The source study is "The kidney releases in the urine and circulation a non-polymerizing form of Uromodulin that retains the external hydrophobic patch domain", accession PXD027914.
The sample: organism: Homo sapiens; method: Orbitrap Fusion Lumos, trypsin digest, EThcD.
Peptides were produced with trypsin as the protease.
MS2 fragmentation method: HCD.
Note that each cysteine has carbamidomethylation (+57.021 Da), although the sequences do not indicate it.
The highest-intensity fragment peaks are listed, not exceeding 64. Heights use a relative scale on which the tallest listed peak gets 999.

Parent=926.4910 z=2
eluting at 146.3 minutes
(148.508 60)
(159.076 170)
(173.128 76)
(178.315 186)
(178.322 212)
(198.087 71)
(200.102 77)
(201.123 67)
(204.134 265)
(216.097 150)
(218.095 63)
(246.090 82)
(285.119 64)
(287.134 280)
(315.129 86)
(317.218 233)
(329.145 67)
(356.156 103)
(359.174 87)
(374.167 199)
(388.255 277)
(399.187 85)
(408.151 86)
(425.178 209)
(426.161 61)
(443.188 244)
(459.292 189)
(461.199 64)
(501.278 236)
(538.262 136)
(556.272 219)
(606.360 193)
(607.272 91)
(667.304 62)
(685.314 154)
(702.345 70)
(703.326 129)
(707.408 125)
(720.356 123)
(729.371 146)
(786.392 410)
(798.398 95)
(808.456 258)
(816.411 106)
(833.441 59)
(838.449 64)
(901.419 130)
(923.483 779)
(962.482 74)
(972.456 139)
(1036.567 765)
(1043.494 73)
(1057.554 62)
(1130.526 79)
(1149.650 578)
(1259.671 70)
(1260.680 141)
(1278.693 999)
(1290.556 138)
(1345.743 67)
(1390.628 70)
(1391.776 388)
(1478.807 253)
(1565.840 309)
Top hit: SAQSSIELLDTTFAALGK
Confidence in the match: almost certain
Precursor error: +2.6 ppm
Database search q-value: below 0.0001
Fragment assignments:
204.134,y2
317.218,y3
388.255,y4
459.292,y5
606.360,y6
707.408,y7
808.456,y8
923.483,y9
1036.567,y10
1149.650,y11
1278.693,y12
1391.776,y13
1478.807,y14
1565.840,y15
159.076,b2
287.134,b3
374.167,b4
461.199,b5
703.326,b7
816.411,b8
1260.680,y12-H2O
838.449,y16-H2O(2+)
356.156,b4-H2O
443.188,b5-H2O
556.272,b6-H2O
685.314,b7-H2O
798.398,b8-H2O
173.128,int SI-CO
198.087,int QS-H2O
200.102,int AQ
201.123,int SI
216.097,int QS